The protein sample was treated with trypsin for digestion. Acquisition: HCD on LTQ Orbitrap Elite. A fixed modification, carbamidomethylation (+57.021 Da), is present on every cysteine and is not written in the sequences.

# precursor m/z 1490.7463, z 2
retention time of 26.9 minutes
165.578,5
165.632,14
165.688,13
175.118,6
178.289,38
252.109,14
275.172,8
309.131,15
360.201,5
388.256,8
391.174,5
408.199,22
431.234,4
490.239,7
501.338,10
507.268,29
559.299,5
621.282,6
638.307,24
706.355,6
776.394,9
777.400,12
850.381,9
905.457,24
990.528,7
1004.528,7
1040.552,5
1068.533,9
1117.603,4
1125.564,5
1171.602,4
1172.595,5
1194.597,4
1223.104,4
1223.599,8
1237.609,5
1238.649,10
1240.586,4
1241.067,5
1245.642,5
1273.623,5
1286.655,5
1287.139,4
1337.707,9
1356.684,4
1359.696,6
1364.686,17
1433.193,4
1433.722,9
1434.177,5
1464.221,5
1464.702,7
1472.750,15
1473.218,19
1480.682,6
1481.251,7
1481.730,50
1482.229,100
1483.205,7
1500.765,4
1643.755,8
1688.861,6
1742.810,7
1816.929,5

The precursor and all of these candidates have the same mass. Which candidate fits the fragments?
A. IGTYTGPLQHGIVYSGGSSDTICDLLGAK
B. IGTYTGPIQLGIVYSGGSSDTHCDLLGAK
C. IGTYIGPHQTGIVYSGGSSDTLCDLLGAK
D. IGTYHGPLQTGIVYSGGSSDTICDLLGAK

Chosen: A (IGTYTGPLQHGIVYSGGSSDTICDLLGAK). b and y ions that find a matching peak: 18 for A, 9 for B, 16 for C and 16 for D.

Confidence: 99%
Assigned peaks: 275.172 (y3); 388.256 (y4); 501.338 (y5); 776.394 (y7); 990.528 (y9); 1480.682 (y15); 1643.755 (y16); 1742.810 (y17); 1194.597 (y23++); 1223.104 (y24++); 1273.623 (y25++); 1434.177 (y28++); 1068.533 (b10); 1125.564 (b11); 1238.649 (b12); 1337.707 (b13); 1500.765 (b14); 1240.586 (b24++); 1040.552 (a10); 1481.730 (parent-H2O++); 1482.229 (parent-NH3++); 1223.599 (y24++ isotope)
Probable co-eluting peptide: NHGVVMPDANKENTLNQLVGAAFGAAGQR, charge 2, m/z 1490.25; its peaks: 175.118 (y1); 252.109 (b2); 309.131 (b3); 408.199 (b4); 431.234 (y4); 507.268 (b5); 638.307 (b6); 706.355 (y7); 777.400 (y8); 850.381 (b8); 905.457 (y10); 1004.528 (y11); 1117.603 (y12); 1816.929 (y18)